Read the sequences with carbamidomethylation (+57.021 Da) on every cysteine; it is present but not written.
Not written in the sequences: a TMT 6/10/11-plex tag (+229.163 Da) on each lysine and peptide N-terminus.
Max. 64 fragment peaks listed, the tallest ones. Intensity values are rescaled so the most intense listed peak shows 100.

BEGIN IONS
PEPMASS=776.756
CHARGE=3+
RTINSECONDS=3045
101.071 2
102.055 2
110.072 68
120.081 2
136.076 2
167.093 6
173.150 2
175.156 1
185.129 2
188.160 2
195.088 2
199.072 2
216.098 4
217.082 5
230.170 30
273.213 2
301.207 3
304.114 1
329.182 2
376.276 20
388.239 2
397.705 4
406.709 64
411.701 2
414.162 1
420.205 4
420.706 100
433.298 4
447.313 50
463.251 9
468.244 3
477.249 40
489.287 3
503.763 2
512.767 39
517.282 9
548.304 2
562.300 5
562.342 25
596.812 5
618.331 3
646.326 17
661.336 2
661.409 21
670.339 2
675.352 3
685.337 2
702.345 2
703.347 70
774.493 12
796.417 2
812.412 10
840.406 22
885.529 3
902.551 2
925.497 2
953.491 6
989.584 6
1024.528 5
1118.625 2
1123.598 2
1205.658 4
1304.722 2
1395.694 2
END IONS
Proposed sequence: ASEEGHLAVSESQLVDAK
How sure: 99%
Modifications: only the fixed ones
Molecular formula: C94[13C]8H168N24[15N]2O35
Cleavages seen: 17 of 17
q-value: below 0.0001
Order not shown by the fragments: none
Marked peaks:
m/z 101.071: imm. Q
m/z 102.055: imm. E
m/z 110.072: imm. H
m/z 167.093: int GH-CO
m/z 185.129: int LA
m/z 195.088: int GH
m/z 199.072: int SE-H2O
m/z 216.098: int SQ
m/z 217.082: int SE
m/z 230.170: cleaved tag
m/z 273.213: a1
m/z 301.207: b1
m/z 304.114: int SES
m/z 329.182: int SQL
m/z 376.276: y1
m/z 388.239: b2
m/z 411.701: b6-H2O++
m/z 420.706: b6++
m/z 447.313: y2
m/z 468.244: b7-H2O++
m/z 477.249: b7++
m/z 489.287: a3
m/z 503.763: b8-H2O++
m/z 512.767: b8++
m/z 517.282: b3
m/z 562.300: b9++
m/z 562.342: y3
m/z 596.812: b10-H2O++
m/z 618.331: a4
m/z 646.326: b4
m/z 661.336: b11-H2O++
m/z 661.409: y4
m/z 670.339: b11++
m/z 675.352: a5
m/z 685.337: b5-H2O
m/z 703.347: b5
m/z 774.493: y5
m/z 812.412: a6
m/z 840.406: b6
m/z 885.529: y6-NH3
m/z 902.551: y6
m/z 925.497: a7
m/z 953.491: b7
m/z 989.584: y7
m/z 1024.528: b8
m/z 1118.625: y8
m/z 1123.598: b9
m/z 1205.658: y9
m/z 1304.722: y10

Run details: The sample comes from Mus musculus. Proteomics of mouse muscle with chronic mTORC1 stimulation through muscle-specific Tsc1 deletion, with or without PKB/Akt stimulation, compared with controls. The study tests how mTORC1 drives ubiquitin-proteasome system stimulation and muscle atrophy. The sample: material: skeletal muscle. Cleavage enzyme: trypsin. Note that the instrument was Q Exactive HF.